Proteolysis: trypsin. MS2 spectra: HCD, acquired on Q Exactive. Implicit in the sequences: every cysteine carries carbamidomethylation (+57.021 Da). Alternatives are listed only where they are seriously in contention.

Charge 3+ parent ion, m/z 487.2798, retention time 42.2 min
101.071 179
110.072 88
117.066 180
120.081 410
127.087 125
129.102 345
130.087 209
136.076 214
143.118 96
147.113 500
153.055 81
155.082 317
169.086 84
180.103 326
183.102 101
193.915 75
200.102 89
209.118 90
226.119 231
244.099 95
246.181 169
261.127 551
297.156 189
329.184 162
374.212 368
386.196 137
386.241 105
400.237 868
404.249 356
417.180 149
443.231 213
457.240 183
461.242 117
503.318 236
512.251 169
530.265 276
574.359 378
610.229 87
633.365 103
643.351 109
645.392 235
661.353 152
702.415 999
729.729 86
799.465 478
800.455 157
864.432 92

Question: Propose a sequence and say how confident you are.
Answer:
- IM(ox)LSSLPGAAVSAVK - near certain, 99%

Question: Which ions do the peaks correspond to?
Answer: y1 +K (147.113), y2 +V (246.181), y4 +SA (404.249), y5 +V (503.318), y6 +A (574.359), y7 +A (645.392), y8 +G (702.415), y9 +P (799.465), y9++ (400.237), b2 +IM(ox) (261.127), b3 +L (374.212), b4 +S (461.242), b6 +SL (661.353), y1-H2O (129.102), y1-NH3 (130.087), y4-H2O (386.241), b4-H2O (443.231), b5-H2O (530.265), b6-H2O (643.351), a6 (633.365), int(PG-CO) (127.087), int(PG) (155.082), int(GAA) (200.102), int(PGA) (226.119), int(PGAA) (297.156), int(AAVS) (329.184)

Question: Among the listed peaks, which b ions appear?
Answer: b2, b3, b4 and b6.

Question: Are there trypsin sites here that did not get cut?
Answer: No.

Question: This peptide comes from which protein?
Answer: DNA-directed RNA polymerase subunit alpha (rpoA, B0MGW4, Anaerostipes caccae), residues 43 to 57.